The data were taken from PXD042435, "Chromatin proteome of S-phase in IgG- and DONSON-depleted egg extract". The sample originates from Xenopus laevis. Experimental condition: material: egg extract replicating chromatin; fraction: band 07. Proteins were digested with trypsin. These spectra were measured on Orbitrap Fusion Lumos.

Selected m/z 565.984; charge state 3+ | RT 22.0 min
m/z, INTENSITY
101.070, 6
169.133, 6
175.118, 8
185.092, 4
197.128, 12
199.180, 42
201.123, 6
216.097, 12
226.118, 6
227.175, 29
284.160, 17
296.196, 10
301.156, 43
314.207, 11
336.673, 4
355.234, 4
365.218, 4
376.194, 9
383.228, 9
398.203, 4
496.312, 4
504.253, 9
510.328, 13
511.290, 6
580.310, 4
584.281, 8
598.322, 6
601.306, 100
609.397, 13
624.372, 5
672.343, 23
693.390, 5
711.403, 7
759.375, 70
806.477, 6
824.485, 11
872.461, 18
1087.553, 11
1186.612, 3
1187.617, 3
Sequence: LLSPVVSQISAPQSNR (prob. 0.99)
Modifications: none
Elemental formula: C73H126N22O24
Calculated monoisotopic mass: 1694.9315 Da
Backbone bonds with an ion: 11 of 15
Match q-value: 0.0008
Source protein: Nuclear pore complex protein Nup93 (nup93, Q7ZX96)
Protein positions: 646-661
Protein's organism: Xenopus laevis
Observed mass: 1694.930 Da
Peak identities:
601.306 → y5+
759.375 → y7+
301.156 → y5++
199.180 → a2+
227.175 → b2+
672.343 → y6+
872.461 → y8+
284.160 → SPV internal
609.397 → b6+
510.328 → b5+
216.097 → SQ internal
197.128 → PV internal
1087.553 → y10+
824.485 → b8+
314.207 → b3+
296.196 → b3-H2O+
383.228 → SPVV internal
504.253 → y4+
376.194 → y3+
584.281 → y5-NH3+
175.118 → y1+
169.133 → PV-CO internal
806.477 → b8-H2O+
511.290 → PVVSQ internal
226.118 → PQ internal
201.123 → LS internal
101.070 → immonium Q
624.372 → PVVSQI internal
185.092 → SP internal
336.673 → y6++
1187.617 → y11+ M+1
1186.612 → y11+